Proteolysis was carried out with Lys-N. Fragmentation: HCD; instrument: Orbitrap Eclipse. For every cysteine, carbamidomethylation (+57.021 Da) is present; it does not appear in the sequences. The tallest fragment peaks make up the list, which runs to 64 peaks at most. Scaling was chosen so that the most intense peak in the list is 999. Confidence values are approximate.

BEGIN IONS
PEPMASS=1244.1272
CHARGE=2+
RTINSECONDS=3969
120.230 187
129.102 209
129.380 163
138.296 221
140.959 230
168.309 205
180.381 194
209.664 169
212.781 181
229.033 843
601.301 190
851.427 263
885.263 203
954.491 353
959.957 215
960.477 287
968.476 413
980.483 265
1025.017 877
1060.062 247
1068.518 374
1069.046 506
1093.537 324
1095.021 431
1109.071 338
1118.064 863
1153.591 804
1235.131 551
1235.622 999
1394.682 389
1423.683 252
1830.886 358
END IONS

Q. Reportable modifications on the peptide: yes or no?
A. No, none.

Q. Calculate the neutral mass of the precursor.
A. By the relation M = (m/z − 1.00728) × 2, M is 2486.240 Da.

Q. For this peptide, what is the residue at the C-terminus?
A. That is tyrosine (Y).

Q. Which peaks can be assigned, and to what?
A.
1025.017 → b18 2+
1118.064 → b20 2+
1153.591 → b21 2+
1095.021 → y19 2+
968.476 → b17 2+
1394.682 → y12
1830.886 → y16
1109.071 → b20-H2O 2+
980.483 → b9
851.427 → b8
1423.683 → b13
959.957 → b17-NH3 2+

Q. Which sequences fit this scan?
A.
  KAVTEQGHELSNEERNLLSVAY | very strong, 99%

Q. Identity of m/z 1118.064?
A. The identity of the m/z 1118.064 peak is b20 2+: the first 20 residues (KAVTEQGHELSNEERNLLSV), charge 2+.